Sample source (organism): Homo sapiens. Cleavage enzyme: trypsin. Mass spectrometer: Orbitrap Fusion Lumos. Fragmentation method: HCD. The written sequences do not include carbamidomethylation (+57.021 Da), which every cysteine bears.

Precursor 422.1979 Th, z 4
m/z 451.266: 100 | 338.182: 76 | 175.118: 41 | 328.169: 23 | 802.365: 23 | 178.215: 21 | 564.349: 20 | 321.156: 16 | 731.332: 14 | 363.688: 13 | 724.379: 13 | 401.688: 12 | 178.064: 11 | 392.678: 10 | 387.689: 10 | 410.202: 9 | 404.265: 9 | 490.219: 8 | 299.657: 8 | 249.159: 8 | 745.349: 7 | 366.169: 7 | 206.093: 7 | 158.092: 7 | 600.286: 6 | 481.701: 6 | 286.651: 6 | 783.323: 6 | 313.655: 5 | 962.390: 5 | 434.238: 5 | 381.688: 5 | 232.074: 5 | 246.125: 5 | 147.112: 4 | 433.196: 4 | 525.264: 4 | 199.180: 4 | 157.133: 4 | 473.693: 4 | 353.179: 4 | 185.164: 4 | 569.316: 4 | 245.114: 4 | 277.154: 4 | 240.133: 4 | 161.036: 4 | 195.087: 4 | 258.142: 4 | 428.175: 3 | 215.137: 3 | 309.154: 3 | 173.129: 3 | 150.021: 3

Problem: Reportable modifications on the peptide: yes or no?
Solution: Yes, record a diglycine remnant of ubiquitin on K3.

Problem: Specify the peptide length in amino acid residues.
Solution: It contains 12 residues.

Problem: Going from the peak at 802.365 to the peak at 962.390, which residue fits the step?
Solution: The spacing of 160.025 matches cysteine (C) with carbamidomethylation, whose residue mass is 160.031.

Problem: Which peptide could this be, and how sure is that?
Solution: HGK(+114.04)YMACCLLYR, probability 0.99

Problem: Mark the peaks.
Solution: 158.092 -> y(1)-17 | 175.118 -> y(1) | 195.087 -> b(2) | 232.074 -> internal AC | 249.159 -> internal LY-28 | 277.154 -> internal LY | 321.156 -> y(2)-17 | 338.182 -> y(2) | 366.169 -> b(5)^2 | 392.678 -> b(6)-18^2 | 401.688 -> b(6)^2 | 434.238 -> y(3)-17 | 451.266 -> y(3) | 481.701 -> b(7)^2 | 564.349 -> y(4) | 600.286 -> b(4) | 724.379 -> y(5) | 731.332 -> b(5) | 802.365 -> b(6) | 962.390 -> b(7)

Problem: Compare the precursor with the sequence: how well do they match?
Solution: With a calculated m/z of 422.1982, the error comes to -0.7 ppm.

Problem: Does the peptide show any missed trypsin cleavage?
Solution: None.

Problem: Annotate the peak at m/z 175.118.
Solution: Peak at m/z 175.118, assigned y(1): the last residue (R), charge 1+.